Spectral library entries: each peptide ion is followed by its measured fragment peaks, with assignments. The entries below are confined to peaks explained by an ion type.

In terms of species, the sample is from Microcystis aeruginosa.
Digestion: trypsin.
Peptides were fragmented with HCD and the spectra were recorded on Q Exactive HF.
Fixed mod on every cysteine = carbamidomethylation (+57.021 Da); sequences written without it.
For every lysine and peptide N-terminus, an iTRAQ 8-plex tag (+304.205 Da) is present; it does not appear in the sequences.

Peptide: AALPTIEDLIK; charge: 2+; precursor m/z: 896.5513
> 181.10 (4%) <int(PT-H2O)>
> 199.11 (4%) <int(PT)>
> 348.25 (9%) <a1>
> 358.16 (4%) <int(IED)>
> 376.24 (67%) <b1>
> 419.29 (17%) <a2>
> 447.28 (100%) <b2>
> 451.31 (51%) <y1>
> 532.37 (25%) <a3>
> 560.37 (65%) <b3>
> 564.40 (11%) <y2>
> 669.34 (5%) <int(PTIEDL)>
> 677.48 (21%) <y3>
> 740.46 (4%) <b5-H2O>
> 758.46 (6%) <b5>
> 792.51 (6%) <y4>
> 871.56 (5%) <b6>
> 921.56 (4%) <y5>
> 1000.58 (4%) <b7>
> 1115.62 (15%) <b8>
> 1228.70 (5%) <b9>
> 1232.73 (22%) <y8>
> 1341.80 (5%) <b10>
> 1345.82 (5%) <y9>
> 1416.85 (4%) <y10>
Match probability: 99%

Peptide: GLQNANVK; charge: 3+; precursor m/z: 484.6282
> 101.07 (23%) <imm Q>
> 305.21 (37%) <cleaved tag>
> 362.23 (100%) <b1>
> 447.32 (27%) <a2>
> 451.31 (100%) <y1>
> 475.31 (52%) <b2>
> 550.38 (26%) <y2>
> 603.37 (33%) <b3>
> 717.42 (21%) <b4>
Match probability: 99%